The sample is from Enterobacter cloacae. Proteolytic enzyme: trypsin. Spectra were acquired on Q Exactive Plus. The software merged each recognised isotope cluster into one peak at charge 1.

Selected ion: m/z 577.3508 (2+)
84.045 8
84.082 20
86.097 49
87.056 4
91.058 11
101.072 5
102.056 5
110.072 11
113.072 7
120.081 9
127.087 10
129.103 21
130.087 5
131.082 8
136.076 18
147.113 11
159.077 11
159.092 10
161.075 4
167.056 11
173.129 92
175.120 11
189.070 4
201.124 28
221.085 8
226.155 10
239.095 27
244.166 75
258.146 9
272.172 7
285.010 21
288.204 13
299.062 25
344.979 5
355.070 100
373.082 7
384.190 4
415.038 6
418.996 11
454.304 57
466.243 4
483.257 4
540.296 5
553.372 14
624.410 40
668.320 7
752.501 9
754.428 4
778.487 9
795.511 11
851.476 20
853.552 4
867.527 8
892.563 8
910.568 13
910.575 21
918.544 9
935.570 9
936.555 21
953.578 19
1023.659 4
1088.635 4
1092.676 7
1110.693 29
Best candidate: SLGTK(+43.01)AVPLPK
How sure: 90%
Elemental formula: C52H92N14O15; Precursor error: +0.3 ppm; Bond coverage: 8 of 10; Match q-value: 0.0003; Organism: Enterobacter cloacae; Neutral mass: 1152.687 Da; Residues the ladder does not order: S1-L2, P8-L9
Labelled peaks: 84.08 K-NH3 immonium | 86.10 L/I immonium | 129.10 y1-H2O | 130.09 y1-NH3 | 131.08 internal-GT-CO | 147.11 y1 | 159.08 internal-GT | 173.13 a2 | 201.12 b2 | 226.16 y2-H2O | 244.17 y2 | 258.15 b3 | 454.30 y4 | 553.37 y5 | 624.41 y6 | 778.49 y7-NH3 | 795.51 y7 | 935.57 y9-H2O | 936.56 y9-NH3 | 953.58 y9